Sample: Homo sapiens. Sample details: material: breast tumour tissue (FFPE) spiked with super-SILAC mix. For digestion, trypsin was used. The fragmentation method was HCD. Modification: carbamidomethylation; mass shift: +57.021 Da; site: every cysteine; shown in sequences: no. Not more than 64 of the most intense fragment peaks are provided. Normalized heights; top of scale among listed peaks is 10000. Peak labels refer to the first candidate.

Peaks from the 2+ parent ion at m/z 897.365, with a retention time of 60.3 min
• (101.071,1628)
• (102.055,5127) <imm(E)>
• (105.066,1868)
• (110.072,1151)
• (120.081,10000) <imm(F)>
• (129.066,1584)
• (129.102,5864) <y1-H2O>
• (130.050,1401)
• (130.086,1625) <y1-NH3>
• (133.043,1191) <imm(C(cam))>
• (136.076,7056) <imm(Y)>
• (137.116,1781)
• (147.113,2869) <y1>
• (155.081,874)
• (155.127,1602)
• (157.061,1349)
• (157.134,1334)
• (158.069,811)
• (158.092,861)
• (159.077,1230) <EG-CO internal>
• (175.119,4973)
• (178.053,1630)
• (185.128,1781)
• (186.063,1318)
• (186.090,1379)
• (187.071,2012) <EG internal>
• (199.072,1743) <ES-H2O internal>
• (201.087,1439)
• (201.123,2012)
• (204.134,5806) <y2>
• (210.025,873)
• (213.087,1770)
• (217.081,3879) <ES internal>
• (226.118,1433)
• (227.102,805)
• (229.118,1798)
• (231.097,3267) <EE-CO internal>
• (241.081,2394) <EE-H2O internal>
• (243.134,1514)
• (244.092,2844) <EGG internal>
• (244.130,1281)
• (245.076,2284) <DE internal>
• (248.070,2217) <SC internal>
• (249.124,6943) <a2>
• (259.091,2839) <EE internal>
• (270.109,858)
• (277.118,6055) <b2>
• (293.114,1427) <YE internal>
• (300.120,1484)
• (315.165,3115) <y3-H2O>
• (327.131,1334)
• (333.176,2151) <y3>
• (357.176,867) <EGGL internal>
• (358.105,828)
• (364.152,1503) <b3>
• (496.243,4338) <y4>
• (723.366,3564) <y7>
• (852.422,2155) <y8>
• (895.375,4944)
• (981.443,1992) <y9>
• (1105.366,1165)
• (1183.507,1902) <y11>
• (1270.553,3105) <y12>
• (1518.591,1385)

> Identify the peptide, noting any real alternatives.
FESCSSDEEGGLYEGK
Conf.: very strong

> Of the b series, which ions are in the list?
b2 and b3.